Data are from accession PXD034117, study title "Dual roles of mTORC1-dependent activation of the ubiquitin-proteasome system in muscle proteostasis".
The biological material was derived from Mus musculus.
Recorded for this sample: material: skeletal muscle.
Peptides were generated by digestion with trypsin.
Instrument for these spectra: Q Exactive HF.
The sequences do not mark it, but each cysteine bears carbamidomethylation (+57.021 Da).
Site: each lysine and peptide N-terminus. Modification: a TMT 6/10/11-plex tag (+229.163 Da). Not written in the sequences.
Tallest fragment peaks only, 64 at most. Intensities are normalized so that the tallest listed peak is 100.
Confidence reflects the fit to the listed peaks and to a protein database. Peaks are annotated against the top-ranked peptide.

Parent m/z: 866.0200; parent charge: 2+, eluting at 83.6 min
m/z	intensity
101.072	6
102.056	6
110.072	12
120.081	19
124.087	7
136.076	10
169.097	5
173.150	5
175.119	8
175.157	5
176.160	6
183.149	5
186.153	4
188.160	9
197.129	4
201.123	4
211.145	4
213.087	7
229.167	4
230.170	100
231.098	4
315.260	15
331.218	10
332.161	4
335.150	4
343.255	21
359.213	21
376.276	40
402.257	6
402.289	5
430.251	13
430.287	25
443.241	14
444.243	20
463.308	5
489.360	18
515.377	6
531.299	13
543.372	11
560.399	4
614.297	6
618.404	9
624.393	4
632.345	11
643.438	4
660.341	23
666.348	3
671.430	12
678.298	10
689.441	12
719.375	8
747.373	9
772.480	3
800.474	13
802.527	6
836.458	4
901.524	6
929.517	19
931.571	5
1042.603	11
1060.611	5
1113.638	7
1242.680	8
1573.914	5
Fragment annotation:
ion	m/z
Imm-Q	101.072
Imm-E	102.056
whole tag	230.170
a1+	315.260
b1+	343.255
y1+	376.276
a2+	402.289
b2+	430.287
y2+	489.360
a3+	515.377
b3+	543.372
y3+	618.404
a4+	643.438
b4+	671.430
y4+	689.441
a5+	772.480
b5+	800.474
y5+	802.527
a6+	901.524
b6+	929.517
y6+	931.571
b7+	1042.603
y7+	1060.611
b8+	1113.638
b9+	1242.680
Proposed peptide: LSLQEELAELK 0.99
Precursor mass error: +1.3 ppm
Share of listed intensity explained: 54%
From protein: Golgin subfamily A member 4 (Golga4, Q91VW5)
Species: Mus musculus